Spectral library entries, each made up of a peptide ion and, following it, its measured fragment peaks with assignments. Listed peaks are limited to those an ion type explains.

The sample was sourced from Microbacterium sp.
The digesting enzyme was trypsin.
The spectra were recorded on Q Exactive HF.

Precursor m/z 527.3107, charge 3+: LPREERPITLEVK
mass=112.0871;height=0.02[R-NH3 immonium]  mass=129.1024;height=0.99[y(1)-H2O]  mass=130.0864;height=0.89[y(1)-NH3]  mass=147.1128;height=1.00[y(1)]  mass=175.1187;height=0.13[b(3)-H2O++]
mass=183.1498;height=0.11[a(2)]  mass=187.1446;height=0.03[internal-IT-CO]  mass=197.1291;height=0.08[internal-IT-H2O]  mass=211.1443;height=0.07[b(2)]  mass=215.1400;height=0.03[internal-IT]
mass=228.1712;height=0.09[y(2)-H2O]  mass=240.1353;height=0.03[b(4)-NH3++]  mass=246.1812;height=0.76[y(2)]  mass=344.1826;height=0.02[internal-TLE]  mass=357.2159;height=0.02[y(3)-H2O]
mass=367.2451;height=0.04[b(3)]  mass=391.2169;height=0.03[b(6)++]  mass=468.2954;height=0.03[a(4)]  mass=496.2853;height=0.12[b(4)]  mass=589.3553;height=0.07[y(5)]
mass=603.3573;height=0.04[b(10)++]  mass=667.8757;height=0.34[b(11)++]  mass=764.4109;height=0.02[b(6)-NH3]
Confidence: very high, 99%

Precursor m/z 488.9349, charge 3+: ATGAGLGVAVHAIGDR
mass=101.0714;height=0.18[internal-GA-CO]  mass=110.0713;height=0.44[H immonium]  mass=112.0879;height=0.05[R-NH3 immonium]  mass=129.0662;height=0.17[internal-GA]  mass=129.1023;height=0.57[internal-GV-CO]
mass=141.0659;height=0.09[internal-TG-H2O]  mass=143.1181;height=0.40[internal-GL-CO]  mass=145.0970;height=1.00[a(2)]  mass=155.0811;height=0.42[b(2)-H2O]  mass=157.0975;height=0.17[internal-GV]
mass=159.0761;height=0.28[internal-TG]  mass=171.1127;height=0.09[internal-GL]  mass=173.0916;height=0.55[b(2)]  mass=175.1188;height=0.73[y(1)]  mass=186.0876;height=0.23[internal-GAG]
mass=209.1033;height=0.05[internal-HA]  mass=212.1027;height=0.67[b(3)-H2O]  mass=228.1342;height=0.48[internal-GLG]  mass=230.1136;height=0.21[b(3)]  mass=299.1722;height=0.08[internal-GAGL]
mass=308.1724;height=0.06[internal-AVH]  mass=327.2021;height=0.05[internal-GLGV]  mass=347.1675;height=0.22[y(3)]  mass=379.2101;height=0.06[internal-AVHA]  mass=460.2527;height=0.22[y(4)]
mass=531.2904;height=0.53[y(5)]  mass=668.3473;height=0.69[y(6)]  mass=767.4159;height=0.34[y(7)]  mass=838.4525;height=0.74[y(8)]  mass=937.5239;height=0.08[y(9)]
mass=994.5408;height=0.58[y(10)]
Confidence: very high, 99%

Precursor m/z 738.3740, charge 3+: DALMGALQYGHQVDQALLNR
mass=157.1335;height=0.54[internal-AL-CO]  mass=159.0762;height=0.57[a(2)]  mass=175.1190;height=0.41[y(1)]  mass=185.1283;height=0.45[internal-AL]  mass=187.0717;height=1.00[b(2)]
mass=242.1498;height=0.14[internal-LQ]  mass=260.1067;height=0.12[internal-MGA]  mass=272.1626;height=0.11[a(3)]  mass=289.1623;height=0.07[y(2)]  mass=300.1550;height=0.86[b(3)]
mass=402.2483;height=0.11[y(3)]  mass=586.3683;height=0.10[y(5)]  mass=714.4247;height=0.22[y(6)]  mass=829.4540;height=0.13[y(7)]  mass=928.5286;height=0.23[y(8)]
mass=1056.5825;height=0.12[y(9)]  mass=1250.6519;height=0.25[y(11)]  mass=1413.7120;height=0.08[y(12)]  mass=1414.7241;height=0.12[y(12) iso1]
Confidence: very high, 99%

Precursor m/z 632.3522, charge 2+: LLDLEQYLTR
mass=175.1195;height=0.21[y(1)]  mass=199.1806;height=0.78[a(2)]  mass=201.1230;height=0.09[internal-LD-CO]  mass=227.1748;height=0.20[b(2)]  mass=229.1177;height=0.07[internal-LD]
mass=276.1646;height=0.10[y(2)]  mass=342.2011;height=0.25[b(3)]  mass=552.3179;height=0.09[y(4)]  mass=680.3729;height=0.22[y(5)]  mass=809.4177;height=0.31[y(6)]
mass=922.4991;height=0.32[y(7)]  mass=1037.5217;height=1.00[y(8)]
Confidence: very high, 99%

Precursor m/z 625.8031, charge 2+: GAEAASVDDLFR
mass=101.0712;height=0.44[a(2)]  mass=102.0553;height=0.55[E immonium]  mass=120.0810;height=0.30[F immonium]  mass=129.0658;height=1.00[b(2)]  mass=173.0927;height=0.06[internal-AE-CO]
mass=175.1191;height=0.39[y(1)]  mass=201.0870;height=0.27[internal-AE]  mass=258.1082;height=0.54[b(3)]  mass=322.1884;height=0.07[y(2)]  mass=329.1455;height=0.10[b(4)]
mass=435.2722;height=0.28[y(3)]  mass=550.3011;height=0.29[y(4)]  mass=665.3246;height=0.39[y(5)]  mass=764.3943;height=0.31[y(6)]  mass=851.4289;height=0.97[y(7)]
mass=922.4630;height=0.90[y(8)]  mass=993.5036;height=0.46[y(9)]
Confidence: very high, 99%